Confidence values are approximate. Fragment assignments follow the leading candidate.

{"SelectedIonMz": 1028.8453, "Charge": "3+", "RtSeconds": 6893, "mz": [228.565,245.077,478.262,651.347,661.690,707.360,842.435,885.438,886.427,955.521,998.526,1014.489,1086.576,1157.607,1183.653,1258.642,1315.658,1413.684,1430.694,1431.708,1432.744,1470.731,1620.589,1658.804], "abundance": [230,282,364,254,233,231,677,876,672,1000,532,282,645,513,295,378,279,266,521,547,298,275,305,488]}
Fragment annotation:
* 955.521 = b8
* 885.438 = y7
* 842.435 = b7
* 1086.576 = b9
* 1431.708 = b13 M+1
* 998.526 = y8
* 1430.694 = b13
* 1157.607 = b10
* 1658.804 = b15
* 1258.642 = b11
* 478.262 = b8(2+)
* 1183.653 = y10
* 245.077 = DE internal
* 1315.658 = b12
* 1413.684 = b13-NH3
* 651.347 = y5
Potential peptides:
* VREITENLMATGDLDQDGKISFDEFIK (confidence 90%)
PTMs: none
Monoisotopic mass: 3083.5121 Da
Matched intensity: 76%
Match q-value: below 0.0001
Order taken from the database: V1-N7, L14-D15, Q16-D17, G18-K19, S21-F22, D23-K27

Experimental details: Taxonomy: Mus musculus. The proteins underwent trypsin digestion. These are HCD spectra acquired on Orbitrap Exploris 480.